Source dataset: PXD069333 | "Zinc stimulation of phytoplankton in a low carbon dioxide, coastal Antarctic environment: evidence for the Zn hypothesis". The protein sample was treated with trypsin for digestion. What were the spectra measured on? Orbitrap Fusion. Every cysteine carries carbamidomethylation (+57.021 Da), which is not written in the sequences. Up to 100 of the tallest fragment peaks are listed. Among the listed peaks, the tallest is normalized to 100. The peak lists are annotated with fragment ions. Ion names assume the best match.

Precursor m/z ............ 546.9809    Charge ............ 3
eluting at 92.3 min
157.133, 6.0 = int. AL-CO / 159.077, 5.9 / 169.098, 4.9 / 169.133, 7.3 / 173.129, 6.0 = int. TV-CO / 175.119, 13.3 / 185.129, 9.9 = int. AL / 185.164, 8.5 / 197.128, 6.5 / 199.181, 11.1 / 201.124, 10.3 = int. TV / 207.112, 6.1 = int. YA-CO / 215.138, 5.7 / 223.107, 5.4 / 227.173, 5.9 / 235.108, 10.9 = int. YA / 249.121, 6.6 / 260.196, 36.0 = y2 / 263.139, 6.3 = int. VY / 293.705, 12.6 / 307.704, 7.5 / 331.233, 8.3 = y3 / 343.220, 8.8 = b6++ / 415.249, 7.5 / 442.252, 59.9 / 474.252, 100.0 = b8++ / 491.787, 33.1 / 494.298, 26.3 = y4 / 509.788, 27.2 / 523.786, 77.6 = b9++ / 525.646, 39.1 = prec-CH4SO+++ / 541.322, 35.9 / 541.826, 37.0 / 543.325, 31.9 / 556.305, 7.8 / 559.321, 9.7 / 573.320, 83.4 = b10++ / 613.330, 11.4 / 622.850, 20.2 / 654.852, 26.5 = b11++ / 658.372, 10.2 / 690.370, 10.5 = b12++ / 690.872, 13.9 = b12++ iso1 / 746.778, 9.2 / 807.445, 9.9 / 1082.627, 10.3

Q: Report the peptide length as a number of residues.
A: 14 residues long.

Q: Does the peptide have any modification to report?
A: Yes, this peptide carries oxidation on M7.

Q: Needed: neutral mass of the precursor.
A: 1637.921 Da, obtained as 3 × (m/z − 1.00728).

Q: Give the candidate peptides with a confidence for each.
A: {"RKTVTVM[Oxidation]DVVYALK": "99%"}